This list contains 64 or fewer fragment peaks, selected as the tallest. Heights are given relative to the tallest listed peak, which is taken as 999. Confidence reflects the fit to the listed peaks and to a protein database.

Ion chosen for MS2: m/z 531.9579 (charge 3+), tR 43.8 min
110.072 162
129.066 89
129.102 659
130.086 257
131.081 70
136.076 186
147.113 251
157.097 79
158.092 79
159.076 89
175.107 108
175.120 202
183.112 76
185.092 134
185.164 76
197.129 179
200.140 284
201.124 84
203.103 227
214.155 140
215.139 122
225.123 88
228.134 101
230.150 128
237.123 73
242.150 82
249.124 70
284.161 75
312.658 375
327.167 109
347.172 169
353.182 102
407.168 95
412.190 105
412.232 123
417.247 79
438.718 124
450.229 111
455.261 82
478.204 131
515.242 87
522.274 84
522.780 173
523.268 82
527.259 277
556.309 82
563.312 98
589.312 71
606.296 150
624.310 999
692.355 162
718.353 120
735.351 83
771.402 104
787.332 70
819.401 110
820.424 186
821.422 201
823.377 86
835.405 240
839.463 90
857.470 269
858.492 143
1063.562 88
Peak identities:
| m/z | ion |
|---|---|
| 147.113 | y1 |
| 412.232 | y4 |
| 527.259 | y5 |
| 624.310 | y6 |
| 312.658 | y6++ |
| 1063.562 | y11 |
| 203.103 | b2 |
| 857.470 | b9 |
| 129.102 | y1-H2O |
| 130.086 | y1-NH3 |
| 200.140 | y2-H2O |
| 201.124 | y2-NH3 |
| 185.092 | b2-H2O |
| 284.161 | b3-H2O |
| 839.463 | b9-H2O |
| 175.107 | a2 |
| 327.167 | internal PASA |
| 407.168 | internal PN(+0.98)GH |
| 478.204 | internal PN(+0.98)GHA |
| 110.072 | Imm-H |
Proposed peptide: TTVTKPASAIPN(+0.98)GHAK
Chance of being right: 90%
Modified residues: deamidation on N12; Mass error: -0.2 ppm; Bond coverage: 7 of 15; Neutral mass: 1592.852 Da; Order taken from the database: V3-K5, P6-A9, G13-A15

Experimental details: Species: Arabidopsis thaliana. Conditions of this sample: material: seedlings; time: 8 days growth, 6 h biotin labelling; medium: liquid medium; extract: streptavidin-purified biotinylated proteins, on-bead trypsin digest. Cleaved with trypsin. Tandem mass spectra were obtained on Q Exactive Plus.